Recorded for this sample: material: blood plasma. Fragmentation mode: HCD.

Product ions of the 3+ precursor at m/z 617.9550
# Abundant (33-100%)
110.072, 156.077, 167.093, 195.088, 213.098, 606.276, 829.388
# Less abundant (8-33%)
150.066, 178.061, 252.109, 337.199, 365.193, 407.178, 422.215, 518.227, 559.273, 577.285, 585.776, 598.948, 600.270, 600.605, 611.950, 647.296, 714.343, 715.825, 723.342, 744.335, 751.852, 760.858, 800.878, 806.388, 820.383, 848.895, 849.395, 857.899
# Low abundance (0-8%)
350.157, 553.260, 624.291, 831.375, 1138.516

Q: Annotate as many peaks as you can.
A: b(2) at 195.088 | immonium H at 110.072 | y(1) at 156.077 | y(16)++ at 829.388 | y(2) at 213.098 | a(2) at 167.093 | b(3) at 252.109 | y(6) at 577.285 | b(16)++ at 820.383 | b(17)++ M+1 at 849.395 | y(14)++ at 744.335 | y(7) at 714.343 | b(4) at 365.193 | prec-H2O+++ at 611.950 | b(6) at 559.273 | b(17)++ at 848.895 | b(15)++ at 751.852 | b(5) at 422.215 | y(4) at 407.178 | y(17)+++ at 598.948 | a(4) at 337.199 | y(12)++ at 647.296 | b(14)++ at 723.342 | y(13)++ at 715.825 | y(15)++ at 800.878 | y(3) at 350.157 | b(11) at 1138.516 | y(16)+++ at 553.260

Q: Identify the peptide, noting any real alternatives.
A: GHGLGHGHEQQHGLGHGH
Confidence in the match: 0.99